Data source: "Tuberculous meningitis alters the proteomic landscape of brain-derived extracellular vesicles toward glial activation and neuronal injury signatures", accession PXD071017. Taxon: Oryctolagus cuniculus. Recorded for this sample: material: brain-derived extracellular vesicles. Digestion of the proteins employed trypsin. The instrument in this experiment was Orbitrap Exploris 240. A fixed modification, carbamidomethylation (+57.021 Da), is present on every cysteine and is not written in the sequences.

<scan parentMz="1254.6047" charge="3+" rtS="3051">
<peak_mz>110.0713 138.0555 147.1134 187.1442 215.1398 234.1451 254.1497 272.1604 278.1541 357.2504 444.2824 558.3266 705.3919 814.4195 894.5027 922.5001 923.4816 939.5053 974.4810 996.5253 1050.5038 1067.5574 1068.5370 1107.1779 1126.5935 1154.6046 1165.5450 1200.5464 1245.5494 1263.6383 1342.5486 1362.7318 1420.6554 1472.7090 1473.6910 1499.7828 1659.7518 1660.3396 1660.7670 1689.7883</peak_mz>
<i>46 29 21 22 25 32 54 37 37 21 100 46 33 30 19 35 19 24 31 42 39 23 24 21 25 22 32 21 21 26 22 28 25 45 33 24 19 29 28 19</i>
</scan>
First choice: ITGLTEGLHGFHVHQFGDNTQGCTSAGPHFNPLSK, almost certain, 99%
Mass error: +3.1 ppm; Bond coverage: 18 of 34; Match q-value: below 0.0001; Protein match: Superoxide dismutase [Cu-Zn] (SOD1, G1TKH3); Location: 35-69; Observed mass: 3760.792 Da
Annotated peaks: 110.0713 [Imm-H], 147.1134 [y1], 187.1442 [a2], 215.1398 [b2], 234.1451 [y2], 254.1497 [b3-H2O], 272.1604 [b3], 444.2824 [y4], 558.3266 [y5], 705.3919 [y6], 814.4195 [b15++], 894.5027 [a9], 922.5001 [b9], 939.5053 [y8], 996.5253 [y9], 1067.5574 [y10], 1126.5935 [b11], 1154.6046 [y11], 1165.5450 [b22-NH3++], 1200.5464 [y22++], 1245.5494 [b23-NH3++], 1263.6383 [b12], 1362.7318 [b13], 1420.6554 [y26++], 1472.7090 [y14], 1499.7828 [b14], 1659.7518 [b31++]